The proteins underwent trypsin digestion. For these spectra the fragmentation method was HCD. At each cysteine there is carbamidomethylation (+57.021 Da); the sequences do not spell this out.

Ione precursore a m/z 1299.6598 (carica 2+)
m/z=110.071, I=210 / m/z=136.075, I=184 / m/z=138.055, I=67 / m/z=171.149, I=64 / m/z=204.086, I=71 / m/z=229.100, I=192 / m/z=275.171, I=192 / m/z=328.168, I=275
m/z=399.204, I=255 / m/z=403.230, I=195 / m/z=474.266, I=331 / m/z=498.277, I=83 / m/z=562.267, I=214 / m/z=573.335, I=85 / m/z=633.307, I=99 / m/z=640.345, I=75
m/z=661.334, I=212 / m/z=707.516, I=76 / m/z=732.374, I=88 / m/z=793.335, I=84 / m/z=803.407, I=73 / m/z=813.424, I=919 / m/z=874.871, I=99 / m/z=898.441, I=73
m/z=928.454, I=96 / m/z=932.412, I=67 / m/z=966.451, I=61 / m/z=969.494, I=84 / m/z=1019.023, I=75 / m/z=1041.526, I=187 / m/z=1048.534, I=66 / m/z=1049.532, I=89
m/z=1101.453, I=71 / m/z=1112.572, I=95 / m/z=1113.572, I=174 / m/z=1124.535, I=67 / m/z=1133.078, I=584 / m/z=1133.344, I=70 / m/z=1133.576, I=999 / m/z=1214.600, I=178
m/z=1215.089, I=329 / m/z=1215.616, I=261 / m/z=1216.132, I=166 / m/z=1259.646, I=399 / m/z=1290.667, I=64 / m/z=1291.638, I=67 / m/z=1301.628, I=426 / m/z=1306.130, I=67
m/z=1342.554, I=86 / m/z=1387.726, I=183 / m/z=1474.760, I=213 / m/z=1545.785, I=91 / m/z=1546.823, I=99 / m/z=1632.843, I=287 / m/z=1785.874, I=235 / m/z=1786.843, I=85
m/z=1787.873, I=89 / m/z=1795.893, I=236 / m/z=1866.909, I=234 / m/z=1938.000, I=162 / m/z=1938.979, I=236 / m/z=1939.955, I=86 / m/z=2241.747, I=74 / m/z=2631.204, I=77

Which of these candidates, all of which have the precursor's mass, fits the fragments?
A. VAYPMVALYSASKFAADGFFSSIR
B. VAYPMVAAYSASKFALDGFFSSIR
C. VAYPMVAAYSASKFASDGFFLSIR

It is B, VAYPMVAAYSASKFALDGFFSSIR.

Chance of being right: 99%
Ion assignments:
- y7, 813.424
- y8, 928.454
- y9, 1041.526
- y10, 1112.572
- y11, 1259.646
- y12, 1387.726
- y13, 1474.760
- y14, 1545.785
- y15, 1632.843
- y16, 1795.893
- y16(2+), 898.441
- y17, 1866.909
- y18, 1938.000
- y18(2+), 969.494
- y19(2+), 1019.023
- y21(2+), 1133.078
- y22(2+), 1214.600
- b5, 562.267
- b6, 661.334
- b7, 732.374
- b8, 803.407
- b11, 1124.535
- b17, 1785.874
- parent-H2O(2+), 1290.667
- int(PM), 229.100
- int(PMV), 328.168
- int(PMVA), 399.204
- int(PMVAAY), 633.307
- imm Y, 136.075
- y21(2+) 13C, 1133.576